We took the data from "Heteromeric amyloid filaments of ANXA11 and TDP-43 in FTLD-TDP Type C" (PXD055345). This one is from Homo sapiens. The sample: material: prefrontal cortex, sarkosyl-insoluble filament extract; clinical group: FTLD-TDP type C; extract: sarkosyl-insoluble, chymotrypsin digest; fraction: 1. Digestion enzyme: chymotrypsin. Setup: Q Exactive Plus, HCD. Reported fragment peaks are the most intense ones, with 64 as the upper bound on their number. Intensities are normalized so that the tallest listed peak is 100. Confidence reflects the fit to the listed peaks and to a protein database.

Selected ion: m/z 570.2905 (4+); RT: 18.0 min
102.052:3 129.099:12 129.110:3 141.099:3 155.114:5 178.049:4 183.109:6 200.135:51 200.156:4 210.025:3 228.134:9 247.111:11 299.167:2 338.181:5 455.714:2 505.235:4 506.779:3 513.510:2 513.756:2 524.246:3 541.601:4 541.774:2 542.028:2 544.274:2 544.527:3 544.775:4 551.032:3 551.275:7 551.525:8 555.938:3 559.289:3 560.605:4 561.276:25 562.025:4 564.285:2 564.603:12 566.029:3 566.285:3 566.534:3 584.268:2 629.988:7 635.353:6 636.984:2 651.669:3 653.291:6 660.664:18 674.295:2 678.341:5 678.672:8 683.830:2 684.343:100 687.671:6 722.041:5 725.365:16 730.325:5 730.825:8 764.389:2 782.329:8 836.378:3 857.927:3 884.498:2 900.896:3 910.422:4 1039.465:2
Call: NIAAERKEAKQEKEEADRY, very strong
Chemical formula: C95H156N30O35 | Calculated monoisotopic mass: 2277.1349 Da | Explained intensity: 39% | Bond coverage: 12 of 18 | Measured neutral mass: 2277.133 Da | Specificity: one end was not made by the enzyme | Order not fixed by the main ion series: E5-E8, A9-K10, A16-D17, R18-Y19
Annotated peaks: 228.134 = b2; 299.167 = b3; 338.181 = y2; 455.714 = y7++; 513.510 = y17++++; 524.246 = y4; 566.029 = prec-NH3++++; 566.285 = prec-NH3++++ 13C; 566.534 = prec-NH3++++ 13C2; 584.268 = y9++; 636.984 = y15+++; 653.291 = y5; 660.664 = y16+++; 683.830 = y11++; 684.343 = y17+++; 722.041 = y18+++; 782.329 = y6; 910.422 = y7; 1039.465 = y8